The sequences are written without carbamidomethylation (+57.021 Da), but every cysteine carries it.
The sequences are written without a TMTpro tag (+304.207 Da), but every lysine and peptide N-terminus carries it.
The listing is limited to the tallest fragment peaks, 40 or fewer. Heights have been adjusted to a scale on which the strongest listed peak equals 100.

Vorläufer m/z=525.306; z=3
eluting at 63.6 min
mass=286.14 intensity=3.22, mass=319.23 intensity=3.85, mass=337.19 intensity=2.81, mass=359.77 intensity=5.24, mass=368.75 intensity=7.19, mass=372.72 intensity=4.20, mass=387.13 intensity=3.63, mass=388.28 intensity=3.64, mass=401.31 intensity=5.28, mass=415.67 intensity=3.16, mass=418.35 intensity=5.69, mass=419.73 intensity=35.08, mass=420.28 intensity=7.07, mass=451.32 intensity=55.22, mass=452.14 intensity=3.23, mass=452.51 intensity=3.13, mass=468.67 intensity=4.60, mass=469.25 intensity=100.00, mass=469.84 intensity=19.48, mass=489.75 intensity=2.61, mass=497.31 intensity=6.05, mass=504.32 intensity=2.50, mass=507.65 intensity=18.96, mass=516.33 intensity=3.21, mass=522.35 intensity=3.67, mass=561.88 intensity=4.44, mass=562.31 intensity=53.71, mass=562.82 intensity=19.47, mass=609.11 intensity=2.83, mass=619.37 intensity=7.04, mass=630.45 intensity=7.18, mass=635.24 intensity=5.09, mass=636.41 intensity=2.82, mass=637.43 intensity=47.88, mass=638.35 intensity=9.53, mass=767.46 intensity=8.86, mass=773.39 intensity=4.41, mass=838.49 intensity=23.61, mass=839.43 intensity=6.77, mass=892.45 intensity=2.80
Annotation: 319.23 [y3++], 368.75 [y4++], 418.35 [b1], 419.73 [b5++], 451.32 [y1], 452.14 [y1 13C], 469.25 [b6++ or y6++], 497.31 [y7++], 522.35 [y2], 562.31 [b8++], 619.37 [y3-H2O], 637.43 [y3], 767.46 [b4], 838.49 [b5], 839.43 [b5 13C]
Putative peptide: IYGEAVDAK (99%)
Modified residues: only the fixed ones; Calculated mass: 1572.9009 Da; Share of listed intensity explained: 71%; Bond coverage: 7 of 8; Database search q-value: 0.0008; Species: Streptomyces formicae; Observed mass: 1572.896 Da; Order not fixed by the main ion series: G3-E4

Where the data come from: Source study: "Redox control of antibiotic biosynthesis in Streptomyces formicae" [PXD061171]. Organism: Streptomyces formicae. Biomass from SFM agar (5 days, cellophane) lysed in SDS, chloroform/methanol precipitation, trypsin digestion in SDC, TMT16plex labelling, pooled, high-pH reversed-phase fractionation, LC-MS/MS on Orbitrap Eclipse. Experimental condition: material: whole-cell biomass; medium: SFM agar; time: 5 days growth. The peptides result from digestion with trypsin. Which instrument and fragmentation? Orbitrap Eclipse and CID. Fragment masses are of low resolution, good to about 0.5 m/z.